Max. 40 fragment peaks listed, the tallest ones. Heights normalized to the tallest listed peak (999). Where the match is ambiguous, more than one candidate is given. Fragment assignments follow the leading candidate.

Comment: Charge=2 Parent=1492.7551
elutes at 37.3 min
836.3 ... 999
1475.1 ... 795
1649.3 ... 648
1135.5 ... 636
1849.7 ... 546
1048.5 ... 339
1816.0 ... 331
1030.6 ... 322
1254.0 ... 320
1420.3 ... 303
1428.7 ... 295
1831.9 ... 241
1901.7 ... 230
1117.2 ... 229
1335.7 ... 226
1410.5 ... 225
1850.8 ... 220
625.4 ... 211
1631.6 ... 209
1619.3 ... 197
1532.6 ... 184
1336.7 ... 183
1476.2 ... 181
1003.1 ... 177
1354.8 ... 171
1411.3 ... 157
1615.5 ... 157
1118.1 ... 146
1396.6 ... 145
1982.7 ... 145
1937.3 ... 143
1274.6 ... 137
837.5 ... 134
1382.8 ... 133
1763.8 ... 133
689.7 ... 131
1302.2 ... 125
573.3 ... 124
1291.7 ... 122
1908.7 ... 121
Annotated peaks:
836.3 y9
837.5 y9 13C
1048.5 y11
1135.5 y12
1335.7 b12 or y14
1831.9 b17-H2O
Rank 1: LKTNHIGHTGYLNTVTVSPDGSLC(cam)ASGGK
Confidence: possible, 60%
Other possibilities: something unlisted, possible, 40%

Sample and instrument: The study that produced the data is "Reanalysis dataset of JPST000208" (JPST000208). Derived from Homo sapiens. Conditions of this sample: material: cultured cells; health: colorectal cancer; mixed cell lines: SW480 (non-metastatic) and SW620 (metastatic). Protein digestion was performed with trypsin. The instrument in this experiment was LTQ Orbitrap Velos. Low-resolution MS/MS; allow 0.5 m/z on fragment masses.